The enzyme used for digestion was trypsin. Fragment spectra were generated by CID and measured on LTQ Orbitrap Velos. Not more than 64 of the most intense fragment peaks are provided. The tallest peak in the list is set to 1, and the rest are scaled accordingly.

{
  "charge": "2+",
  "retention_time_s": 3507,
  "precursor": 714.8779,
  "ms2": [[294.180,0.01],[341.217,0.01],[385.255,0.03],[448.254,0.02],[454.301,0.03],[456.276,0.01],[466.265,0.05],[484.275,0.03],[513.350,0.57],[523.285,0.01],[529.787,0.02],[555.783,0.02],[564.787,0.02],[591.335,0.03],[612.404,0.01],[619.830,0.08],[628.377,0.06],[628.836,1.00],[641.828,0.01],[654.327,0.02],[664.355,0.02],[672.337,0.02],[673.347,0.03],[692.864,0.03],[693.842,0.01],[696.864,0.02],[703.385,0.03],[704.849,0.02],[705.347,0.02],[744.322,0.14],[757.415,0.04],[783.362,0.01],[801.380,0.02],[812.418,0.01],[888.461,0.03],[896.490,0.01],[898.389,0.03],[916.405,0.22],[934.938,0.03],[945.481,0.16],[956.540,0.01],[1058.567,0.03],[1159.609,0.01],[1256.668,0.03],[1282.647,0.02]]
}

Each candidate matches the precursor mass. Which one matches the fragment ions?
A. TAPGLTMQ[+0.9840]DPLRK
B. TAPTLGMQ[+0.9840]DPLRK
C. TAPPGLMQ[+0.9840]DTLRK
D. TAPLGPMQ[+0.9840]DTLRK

B, that is, TAPTLGMQ[+0.9840]DPLRK.

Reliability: almost certain
Ion assignments:
ion	m/z
y11²⁺	628.836
y4	513.350
b9	916.405
y8	945.481
y11-H2O²⁺	619.830
y5	628.377
b5-H2O	466.265
y6	757.415
y11	1256.668
y7	888.461
y9	1058.567
b5	484.275
b9-H2O	898.389
y12²⁺	664.355
b8	801.380
b7	672.337
b7-H2O	654.327
b12	1282.647
y9²⁺	529.787
b8-H2O	783.362
b12²⁺	641.828
b6-H2O	523.285
y10	1159.609